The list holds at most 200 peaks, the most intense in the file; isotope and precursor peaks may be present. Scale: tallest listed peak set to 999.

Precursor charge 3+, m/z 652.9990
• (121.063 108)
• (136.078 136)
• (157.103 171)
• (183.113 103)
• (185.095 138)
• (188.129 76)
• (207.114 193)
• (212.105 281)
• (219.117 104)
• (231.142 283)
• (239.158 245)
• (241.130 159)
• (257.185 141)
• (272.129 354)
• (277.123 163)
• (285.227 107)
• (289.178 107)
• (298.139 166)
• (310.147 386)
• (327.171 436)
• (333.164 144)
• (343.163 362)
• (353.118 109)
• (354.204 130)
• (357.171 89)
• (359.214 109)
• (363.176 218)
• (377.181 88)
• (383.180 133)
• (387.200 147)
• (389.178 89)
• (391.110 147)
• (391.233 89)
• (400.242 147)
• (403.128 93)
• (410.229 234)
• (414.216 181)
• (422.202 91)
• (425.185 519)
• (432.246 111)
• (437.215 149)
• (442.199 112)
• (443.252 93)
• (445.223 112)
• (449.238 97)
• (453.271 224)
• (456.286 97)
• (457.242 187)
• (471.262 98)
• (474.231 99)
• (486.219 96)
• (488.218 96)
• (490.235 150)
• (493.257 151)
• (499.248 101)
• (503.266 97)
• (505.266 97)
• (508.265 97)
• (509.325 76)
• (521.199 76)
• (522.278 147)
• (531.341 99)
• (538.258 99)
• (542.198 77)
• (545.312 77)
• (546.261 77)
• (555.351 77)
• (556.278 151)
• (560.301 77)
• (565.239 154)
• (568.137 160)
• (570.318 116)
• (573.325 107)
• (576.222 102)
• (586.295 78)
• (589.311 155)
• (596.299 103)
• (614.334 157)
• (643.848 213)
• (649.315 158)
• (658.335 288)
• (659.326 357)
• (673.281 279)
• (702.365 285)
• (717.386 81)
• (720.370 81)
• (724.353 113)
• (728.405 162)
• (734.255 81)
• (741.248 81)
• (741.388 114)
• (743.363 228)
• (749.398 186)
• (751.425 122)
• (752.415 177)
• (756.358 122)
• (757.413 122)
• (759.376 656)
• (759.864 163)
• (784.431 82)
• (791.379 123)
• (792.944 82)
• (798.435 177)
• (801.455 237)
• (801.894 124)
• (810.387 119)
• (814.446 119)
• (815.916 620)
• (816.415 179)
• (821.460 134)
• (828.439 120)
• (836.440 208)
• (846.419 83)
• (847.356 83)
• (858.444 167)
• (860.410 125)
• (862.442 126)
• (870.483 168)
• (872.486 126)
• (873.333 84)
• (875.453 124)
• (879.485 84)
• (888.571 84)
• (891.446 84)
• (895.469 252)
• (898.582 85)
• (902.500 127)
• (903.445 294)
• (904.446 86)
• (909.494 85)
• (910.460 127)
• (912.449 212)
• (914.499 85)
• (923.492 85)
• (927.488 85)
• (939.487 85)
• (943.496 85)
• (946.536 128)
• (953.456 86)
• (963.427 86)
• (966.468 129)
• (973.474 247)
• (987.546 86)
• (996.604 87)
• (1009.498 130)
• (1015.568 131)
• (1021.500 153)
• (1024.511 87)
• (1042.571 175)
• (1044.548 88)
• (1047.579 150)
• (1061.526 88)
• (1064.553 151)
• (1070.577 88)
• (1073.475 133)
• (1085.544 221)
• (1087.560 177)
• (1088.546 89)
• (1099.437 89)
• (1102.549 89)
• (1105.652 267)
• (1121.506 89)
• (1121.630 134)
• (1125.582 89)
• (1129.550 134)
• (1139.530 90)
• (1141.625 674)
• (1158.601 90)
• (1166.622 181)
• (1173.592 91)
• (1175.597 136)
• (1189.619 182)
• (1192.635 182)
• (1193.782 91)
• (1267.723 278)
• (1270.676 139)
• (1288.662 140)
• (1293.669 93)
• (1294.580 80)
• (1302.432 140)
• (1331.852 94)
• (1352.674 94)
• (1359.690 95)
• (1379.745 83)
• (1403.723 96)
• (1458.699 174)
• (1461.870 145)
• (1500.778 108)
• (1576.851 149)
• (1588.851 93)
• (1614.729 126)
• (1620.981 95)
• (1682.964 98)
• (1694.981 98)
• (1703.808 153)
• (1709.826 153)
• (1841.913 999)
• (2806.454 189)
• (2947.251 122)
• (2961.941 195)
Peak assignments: 327.17 y3, 272.13 b3, 343.16 b4, 490.24 b5, 589.31 b6, 717.39 b7, 1141.63 b11, 1288.66 b12, 1403.72 b13, 702.37 b13 2+, 759.38 b14 2+, 815.92 b15 2+, 1841.91 b17, 212.11 y2-H2O, 310.15 y3-NH3, 1085.54 y10-H2O, 836.44 b8-H2O, 923.49 b9-H2O, 1024.51 b10-H2O, 1270.68 b12-H2O, 912.45 b17-H2O 2+, 816.42 b15 2+ iso1
ID: GDVAFVKHSTVFDNLPNP (prob. 90%)
PTMs: none; Molecular formula: C89H133N23O27; Share of listed intensity explained: 22%; Precursor neutral mass: 1955.975 Da

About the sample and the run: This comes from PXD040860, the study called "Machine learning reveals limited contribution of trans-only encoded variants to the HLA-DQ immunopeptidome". Species of origin: Homo sapiens. Experimental condition: run type: fraction series; strain: IHW09043; material: HLA-homozygous B lymphoblastoid cells; medium: RPMI with 15% fetal bovine serum and sodium pyruvate; extract: HLA-DQ-bound peptides (SPVL3 antibody affinity eluate); fraction: RP-HPLC fraction 22. No protease digestion was performed before the peptides were measured. For these measurements the instrument was TripleTOF 5600.